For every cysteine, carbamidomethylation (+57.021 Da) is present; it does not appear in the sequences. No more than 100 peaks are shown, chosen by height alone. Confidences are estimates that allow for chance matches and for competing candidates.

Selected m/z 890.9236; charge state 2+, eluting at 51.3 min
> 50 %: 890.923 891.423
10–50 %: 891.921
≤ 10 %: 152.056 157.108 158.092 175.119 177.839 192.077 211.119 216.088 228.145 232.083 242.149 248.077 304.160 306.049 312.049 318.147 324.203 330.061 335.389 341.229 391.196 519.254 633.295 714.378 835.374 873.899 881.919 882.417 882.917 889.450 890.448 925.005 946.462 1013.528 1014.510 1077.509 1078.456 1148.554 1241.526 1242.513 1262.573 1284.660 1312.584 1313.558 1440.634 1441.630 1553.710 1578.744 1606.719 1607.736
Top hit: ARIQAYNEMANQSER, 99%
Mods: none
Formula: C72H117N25O26S
Calculated mass: 1779.8322 Da
Error: +0.2 ppm
Explained intensity: 86%
Bonds covered: 12 of 14
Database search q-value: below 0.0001
Protein: Energy-dependent translational throttle protein EttA (ettA, Q5LW96)
Stretches of unproven order: A1-R2, N7-E8
Labelled peaks: 157.108 y1-H2O, 158.092 y1-NH3, 175.119 y1, 211.119 b2-NH3, 228.145 b2, 242.149 int. IQ, 304.160 y2, 324.203 b3-NH3, 341.229 b3, 391.196 y3, 519.254 y4, 633.295 y5, 835.374 y7, 881.919 p-H2O++, 882.417 p-NH3++, 882.917 p-NH3++ M+1, 890.923 p++, 891.423 p++ M+1, 891.921 p++ M+2, 946.462 b8, 1077.509 b9, 1078.456 y9, 1148.554 b10, 1241.526 y10, 1262.573 b11, 1312.584 y11, 1440.634 y12, 1441.630 y12 M+1, 1553.710 y13, 1606.719 b14, 1607.736 b14 M+1

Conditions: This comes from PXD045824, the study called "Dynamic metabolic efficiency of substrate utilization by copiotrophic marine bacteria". The study covers Alteromonas macleodii and Ruegeria pomeroyi DSS-3. Conditions of this sample: strain: DSS-3; material: cells; medium: glucose + acetate. Proteolysis: trypsin. The instrument used was Orbitrap Fusion.